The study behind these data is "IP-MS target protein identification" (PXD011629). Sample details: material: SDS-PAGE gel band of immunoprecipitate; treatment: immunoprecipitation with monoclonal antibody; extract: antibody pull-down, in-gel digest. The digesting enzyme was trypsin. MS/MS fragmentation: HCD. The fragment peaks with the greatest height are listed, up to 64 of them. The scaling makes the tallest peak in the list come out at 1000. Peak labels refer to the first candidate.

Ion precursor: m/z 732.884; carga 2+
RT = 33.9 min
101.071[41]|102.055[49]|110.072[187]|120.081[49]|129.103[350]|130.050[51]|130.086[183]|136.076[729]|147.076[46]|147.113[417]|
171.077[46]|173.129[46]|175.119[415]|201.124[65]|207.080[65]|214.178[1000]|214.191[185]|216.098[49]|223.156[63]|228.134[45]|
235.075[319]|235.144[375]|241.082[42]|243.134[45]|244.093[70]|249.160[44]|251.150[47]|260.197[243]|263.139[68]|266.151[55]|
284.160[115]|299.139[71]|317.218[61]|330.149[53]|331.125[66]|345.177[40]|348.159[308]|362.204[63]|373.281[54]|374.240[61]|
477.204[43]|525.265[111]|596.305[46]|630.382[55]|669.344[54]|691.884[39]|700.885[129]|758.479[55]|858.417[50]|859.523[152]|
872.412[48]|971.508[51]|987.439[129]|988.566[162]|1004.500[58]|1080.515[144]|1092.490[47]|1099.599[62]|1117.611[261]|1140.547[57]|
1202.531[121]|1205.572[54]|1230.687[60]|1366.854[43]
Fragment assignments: 147.113 (y1 +K), 260.197 (y2 +L), 373.281 (y3 +I), 630.382 (y5 +EQ), 758.479 (y6 +K), 859.523 (y7 +T), 988.566 (y8 +E), 1117.611 (y9 +E), 1230.687 (y10 +L), 235.075 (b2 +M[+15.9949]S), 348.159 (b3 +L), 477.204 (b4 +E), 1092.490 (b9), 1205.572 (b10 +I), 129.103 (y1-H2O), 130.086 (y1-NH3), 1099.599 (y9-H2O), 171.077 (b2-CH4SO), 284.160 (b3-CH4SO), 330.149 (b3-H2O), 207.080 (a2), 700.885 (precursor-CH4SO++), 101.071 (immonium Q), 102.055 (immonium E)
Best hit: M[+15.9949]SLEETKEQILK (high, 99%)
Molecular formula: C62H109N15O23S; Explained intensity: 40%; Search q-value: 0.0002; From protein: G protein pathway suppressor 2 (GPS2, Q13227); Organism: Homo sapiens; Measured neutral mass: 1463.753 Da; Order not shown by the fragments: M1-S2, E8-Q9